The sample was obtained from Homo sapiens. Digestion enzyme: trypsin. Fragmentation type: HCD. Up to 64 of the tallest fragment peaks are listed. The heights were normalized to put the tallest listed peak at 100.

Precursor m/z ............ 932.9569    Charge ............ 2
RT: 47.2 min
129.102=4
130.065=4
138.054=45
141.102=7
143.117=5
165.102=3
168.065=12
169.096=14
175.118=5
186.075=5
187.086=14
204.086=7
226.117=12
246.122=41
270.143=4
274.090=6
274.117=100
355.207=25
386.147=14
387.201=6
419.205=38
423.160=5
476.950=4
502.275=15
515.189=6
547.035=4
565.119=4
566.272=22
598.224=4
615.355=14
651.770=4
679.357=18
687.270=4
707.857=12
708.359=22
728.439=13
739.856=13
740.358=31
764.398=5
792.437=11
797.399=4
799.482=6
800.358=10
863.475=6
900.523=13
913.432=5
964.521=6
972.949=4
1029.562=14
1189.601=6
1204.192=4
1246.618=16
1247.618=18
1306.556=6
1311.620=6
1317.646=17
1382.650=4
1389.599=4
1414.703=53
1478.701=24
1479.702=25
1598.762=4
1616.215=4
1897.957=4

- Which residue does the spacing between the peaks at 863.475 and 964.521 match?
  The interval measures 101.046 and matches threonine (T), residue mass 101.048.

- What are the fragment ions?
  y1+ +R: 175.118
y3+ +PM(ox): 419.205
y4+ +F: 566.272
y5+ +L: 679.357
y6+ +I: 792.437
y7+ +A: 863.475
y8+ +T: 964.521
y13+: 1478.701
y13++: 739.856
b2+ +SW: 274.117
b3+ +L: 387.201
y3-CH4SO+: 355.207
y4-CH4SO+: 502.275
y5-CH4SO+: 615.355
y6-CH4SO+: 728.439
y7-CH4SO+: 799.482
y8-CH4SO+: 900.523
y9-CH4SO+: 1029.562
y10-CH4SO+: 1189.601
y11-CH4SO+: 1246.618
y12-CH4SO+: 1317.646
y13-CH4SO+: 1414.703
y13-CH4SO++: 707.857
a2+: 246.122
internal-PAG: 226.117
internal-PAGC(cam): 386.147
internal-PAGC(cam)E: 515.189
y11-CH4SO+ iso1: 1247.618
y13+ iso1: 1479.702

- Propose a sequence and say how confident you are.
  1. SWLPAGC(cam)ETAILFPM(ox)R (99%)

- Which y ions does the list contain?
  y1, y3, y4, y5, y6, y7, y8 and y13.